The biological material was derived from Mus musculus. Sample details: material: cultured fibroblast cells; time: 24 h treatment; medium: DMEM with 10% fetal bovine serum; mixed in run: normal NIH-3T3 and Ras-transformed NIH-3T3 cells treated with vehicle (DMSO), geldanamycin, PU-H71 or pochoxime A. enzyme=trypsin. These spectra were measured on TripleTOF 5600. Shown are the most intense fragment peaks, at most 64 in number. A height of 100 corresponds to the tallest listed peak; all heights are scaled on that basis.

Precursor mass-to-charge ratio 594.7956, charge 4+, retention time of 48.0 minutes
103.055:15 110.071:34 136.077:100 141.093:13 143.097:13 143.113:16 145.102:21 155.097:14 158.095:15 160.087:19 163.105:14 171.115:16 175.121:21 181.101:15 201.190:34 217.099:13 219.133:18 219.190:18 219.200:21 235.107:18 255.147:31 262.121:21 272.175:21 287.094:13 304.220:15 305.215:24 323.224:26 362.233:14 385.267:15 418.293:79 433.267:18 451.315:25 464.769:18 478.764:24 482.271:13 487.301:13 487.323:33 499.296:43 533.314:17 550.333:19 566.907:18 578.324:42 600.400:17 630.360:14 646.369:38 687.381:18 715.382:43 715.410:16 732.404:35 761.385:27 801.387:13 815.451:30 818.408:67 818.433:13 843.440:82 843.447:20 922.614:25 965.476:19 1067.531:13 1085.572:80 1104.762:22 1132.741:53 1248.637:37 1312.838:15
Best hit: (+304.21)-IC(+57.02)HQIEYYFGDFNLPR
How sure: very strong, 99%
Close rivals: none found
Theoretical neutral mass: 2375.1675 Da
Share of listed intensity explained: 49%
Protein: Lupus La protein homolog (Ssb, P32067)
Residues: 17-32
Observed mass: 2375.153 Da
Stretches of unproven order: N13-L14
Annotation: 136.077 -> immonium Y, 1085.572 -> b6, 418.293 -> b1, 818.408 -> y7, 715.382 -> b3, 499.296 -> y4, 578.324 -> b2, 646.369 -> y5, 1248.637 -> b7, 110.071 -> immonium H, 255.147 -> y2-NH3, 815.451 -> a4, 761.385 -> y6, 478.764 -> b5++, 175.121 -> y1, 272.175 -> y2, 843.447 -> b4, 550.333 -> a2, 965.476 -> y8, 687.381 -> a3, 158.095 -> y1-NH3, 482.271 -> y4-NH3, 801.387 -> y7-NH3